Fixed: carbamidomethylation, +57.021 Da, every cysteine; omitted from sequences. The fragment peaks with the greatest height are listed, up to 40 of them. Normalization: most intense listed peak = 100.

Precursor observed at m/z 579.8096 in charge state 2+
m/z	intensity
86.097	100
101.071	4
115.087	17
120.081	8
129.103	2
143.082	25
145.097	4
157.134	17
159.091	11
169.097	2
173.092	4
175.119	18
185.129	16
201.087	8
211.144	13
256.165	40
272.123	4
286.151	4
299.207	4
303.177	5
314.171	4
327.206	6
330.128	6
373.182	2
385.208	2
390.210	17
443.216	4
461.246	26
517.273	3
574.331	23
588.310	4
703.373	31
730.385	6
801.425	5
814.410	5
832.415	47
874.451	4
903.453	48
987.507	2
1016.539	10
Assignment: AALAEELASQR
Conf.: 0.99
Mods: none | Matched intensity: 88% | Neutral mass: 1157.605 Da | Order not shown by the fragments: none
Annotation:
86.097	100	imm(L/I)
101.071	4	imm(Q)
115.087	17	a2
120.081	8	none
129.103	2	none
143.082	25	b2
145.097	4	none
157.134	17	internal AL-CO
159.091	11	none
169.097	2	none
173.092	4	internal AE-CO
175.119	18	y1
185.129	16	internal AL
201.087	8	internal AE
211.144	13	none
256.165	40	b3
272.123	4	none
286.151	4	y2-NH3
299.207	4	a4
303.177	5	y2
314.171	4	internal LAE
327.206	6	b4
330.128	6	internal AEE
373.182	2	y3-NH3
385.208	2	internal ALAE
390.210	17	y3
443.216	4	internal LAEE
461.246	26	y4
517.273	3	none
574.331	23	y5
588.310	4	none
703.373	31	y6
730.385	6	none
801.425	5	none
814.410	5	y7-H2O
832.415	47	y7
874.451	4	none
903.453	48	y8
987.507	2	none
1016.539	10	y9

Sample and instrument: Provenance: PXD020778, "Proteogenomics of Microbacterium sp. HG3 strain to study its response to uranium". The sample material stems from Microbacterium sp. The study examines the proteome of Microbacterium sp. HG3 exposed to 10 µM uranyl nitrate compared with unexposed control cultures. Samples were taken 30 min, 4 h and 24 h after exposure, and spectra were searched against a protein database derived from the strain's complete genome. Experimental condition: strain: HG3. The peptides come from proteins digested with trypsin. Spectra from Q Exactive HF.